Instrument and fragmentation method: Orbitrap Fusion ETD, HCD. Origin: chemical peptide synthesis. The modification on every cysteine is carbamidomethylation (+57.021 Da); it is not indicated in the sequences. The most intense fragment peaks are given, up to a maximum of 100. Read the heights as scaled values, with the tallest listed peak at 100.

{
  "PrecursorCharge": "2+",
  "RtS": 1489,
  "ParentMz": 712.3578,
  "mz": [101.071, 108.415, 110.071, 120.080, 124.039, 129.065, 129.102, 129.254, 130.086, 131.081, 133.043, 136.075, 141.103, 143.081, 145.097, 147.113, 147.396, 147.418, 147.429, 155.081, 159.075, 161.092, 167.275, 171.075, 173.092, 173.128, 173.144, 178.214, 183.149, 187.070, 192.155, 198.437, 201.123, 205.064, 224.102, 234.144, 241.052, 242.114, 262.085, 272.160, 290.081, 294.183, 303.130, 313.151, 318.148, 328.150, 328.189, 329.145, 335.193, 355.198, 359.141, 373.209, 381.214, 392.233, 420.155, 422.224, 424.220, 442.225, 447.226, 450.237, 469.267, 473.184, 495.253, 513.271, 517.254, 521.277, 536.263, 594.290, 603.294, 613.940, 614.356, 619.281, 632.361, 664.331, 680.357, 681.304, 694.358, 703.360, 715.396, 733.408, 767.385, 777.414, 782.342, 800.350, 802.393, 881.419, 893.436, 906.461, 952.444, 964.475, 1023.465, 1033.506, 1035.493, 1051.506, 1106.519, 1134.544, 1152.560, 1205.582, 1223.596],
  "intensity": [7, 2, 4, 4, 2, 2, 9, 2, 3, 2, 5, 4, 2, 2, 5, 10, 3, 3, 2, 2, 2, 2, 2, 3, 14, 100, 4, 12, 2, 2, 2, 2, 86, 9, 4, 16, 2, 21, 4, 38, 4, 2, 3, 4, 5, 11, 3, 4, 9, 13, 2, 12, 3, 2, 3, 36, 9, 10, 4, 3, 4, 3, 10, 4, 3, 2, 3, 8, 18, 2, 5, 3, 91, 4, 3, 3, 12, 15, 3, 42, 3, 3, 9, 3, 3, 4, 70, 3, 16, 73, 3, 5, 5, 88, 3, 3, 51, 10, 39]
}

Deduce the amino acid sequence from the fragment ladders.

The 2+ precursor ion, m/z 712.3578, has neutral mass 1422.701 Da.

y series from the C-terminal end, starting value H2O + H+ (19.018):
y1 147.113: +128.095 = K
y2 234.144: +87.031 = S
y3 335.193: +101.049 = T
y4 422.224: +87.031 = S
y6 632.361: +210.137 = a gap that may be L/I + P (this step gives no order)
y7 733.408: +101.047 = T
y8 893.436: +160.028 = C(+57.02)
y9 964.475: +71.039 = A
y10 1051.506: +87.031 = S
y11 1152.560: +101.054 = T
y12 1223.596: +71.036 = A
Delta (MH+ - last y): 200.11 = a gap that may be L/I + S, or T + V (this step gives no order)

b series, read from the N-terminus, starting from a proton (1.007):
b2 201.123: +200.116 = a gap that may be L/I + S, or T + V (this step gives no order)
b3 272.160: +71.037 = A
b4 373.209: +101.049 = T

So far the sequence reads <gap 200.116>ATSACT<gap 210.137>STSK, with masses in place of the unread parts.

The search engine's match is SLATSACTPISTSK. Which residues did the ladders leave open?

Gap 200.116 -> SL (200.116)
Gap 210.137 -> PI (210.137)
The peptide's calculated mass is 1422.702 Da.

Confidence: 0.99
Ion assignments: y1-H2O (129.102), y1-NH3 (130.086), SA-CO internal (131.081), immonium C(cam) (133.043), AT-CO internal (145.097), y1 (147.113), AT-H2O internal (155.081), SA internal (159.075), AT internal (173.092), a2 (173.128), b2 (201.123), y2 (234.144), CT internal (262.085), b3 (272.160), y3 (335.193), b4-H2O (355.198), CTP internal (359.141), b4 (373.209), TSAC internal (420.155), y4 (422.224), b5-H2O (442.225), y8^2 (447.226), b6-H2O (513.271), y10-H2O^2 (517.254), y12-H2O^2 (603.294), y6-H2O (614.356), y6 (632.361), y7-H2O (715.396), y7 (733.408), y8 (893.436), y9 (964.475), y10-H2O (1033.506), y10 (1051.506), y11-H2O (1134.544), y11 (1152.560), y12-H2O (1205.582), y12 (1223.596)